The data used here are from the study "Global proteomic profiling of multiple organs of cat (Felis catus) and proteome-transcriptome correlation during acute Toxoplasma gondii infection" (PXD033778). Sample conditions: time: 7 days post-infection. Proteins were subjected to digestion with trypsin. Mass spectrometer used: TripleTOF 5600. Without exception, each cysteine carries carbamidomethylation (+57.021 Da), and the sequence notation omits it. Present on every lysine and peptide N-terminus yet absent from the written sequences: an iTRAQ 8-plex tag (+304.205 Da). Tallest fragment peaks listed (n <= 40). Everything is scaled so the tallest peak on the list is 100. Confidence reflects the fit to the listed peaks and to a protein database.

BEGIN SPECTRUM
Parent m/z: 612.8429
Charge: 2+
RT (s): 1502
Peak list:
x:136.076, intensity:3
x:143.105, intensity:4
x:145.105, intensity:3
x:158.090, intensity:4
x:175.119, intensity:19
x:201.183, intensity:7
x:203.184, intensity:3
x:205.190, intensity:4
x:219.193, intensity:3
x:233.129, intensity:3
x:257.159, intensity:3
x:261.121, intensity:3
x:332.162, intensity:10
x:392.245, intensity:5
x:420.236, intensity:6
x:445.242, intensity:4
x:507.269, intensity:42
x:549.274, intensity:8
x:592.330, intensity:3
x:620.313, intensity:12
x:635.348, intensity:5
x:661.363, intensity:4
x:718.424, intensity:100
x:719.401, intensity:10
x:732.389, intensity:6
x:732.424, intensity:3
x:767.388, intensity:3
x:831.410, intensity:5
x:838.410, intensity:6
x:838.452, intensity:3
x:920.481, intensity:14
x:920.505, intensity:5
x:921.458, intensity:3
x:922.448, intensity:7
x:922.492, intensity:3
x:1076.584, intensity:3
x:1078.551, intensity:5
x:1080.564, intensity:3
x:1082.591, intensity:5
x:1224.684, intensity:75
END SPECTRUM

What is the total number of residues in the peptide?
The peptide has 8 residues.

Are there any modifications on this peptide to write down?
No, there is none to report.

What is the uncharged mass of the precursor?
1223.671 Da, calculated as (m/z − 1.00728) × 2.

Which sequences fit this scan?
SDPYALVR (95%)

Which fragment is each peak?
175.119 y1; 718.424 y6; 392.245 b1; 507.269 b2; 767.388 b4; 158.090 y1-NH3; 257.159 y2-NH3; 1224.684 precursor; 233.129 internal PY-CO; 261.121 internal PY; 332.162 internal PYA; 445.242 internal PYAL; 136.076 Y immonium

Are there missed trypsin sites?
The peptide contains none.

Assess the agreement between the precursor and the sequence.
The calculated value is m/z 612.8481, and the resulting error is -8.5 ppm.

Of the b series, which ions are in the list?
b1, b2 and b4.

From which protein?
Extended synaptotagmin 1 (ESYT1, A0ABI7ZPZ3), residues 356 to 363.